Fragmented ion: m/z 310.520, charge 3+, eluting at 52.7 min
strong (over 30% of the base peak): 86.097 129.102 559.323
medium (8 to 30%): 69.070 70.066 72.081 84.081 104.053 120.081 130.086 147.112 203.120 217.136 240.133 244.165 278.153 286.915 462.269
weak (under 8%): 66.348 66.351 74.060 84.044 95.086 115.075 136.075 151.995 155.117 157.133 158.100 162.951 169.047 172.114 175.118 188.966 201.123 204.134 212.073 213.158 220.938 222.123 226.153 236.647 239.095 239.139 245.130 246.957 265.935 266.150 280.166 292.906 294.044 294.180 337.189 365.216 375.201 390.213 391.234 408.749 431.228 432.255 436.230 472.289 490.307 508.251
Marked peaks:
ion	m/z
y1	147.112
y1(2+)	74.060
y2	294.180
y3	365.216
y4	462.269
y5	559.323
y5(2+)	280.166
y1-18	129.102
y1-17	130.086
int(PPA)	266.150
imm P	70.066
imm E-18	84.044
imm K-17	84.081
imm L/I	86.097
imm F	120.081
Best hit: IEKPPAFK
Estimated probability: 80%
Alternative assignments: KELAPPFK [15%]
Another sequence also explains some of the peaks.
Neutral mass: 928.538 Da

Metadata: The sample was prepared from Saccharomyces cerevisiae. Experimental condition: material: whole cell lysate, affinity pulldown eluate; medium: YPD; time: mid-exponential phase. The digestion used trypsin. The instrument in this experiment was Q Exactive.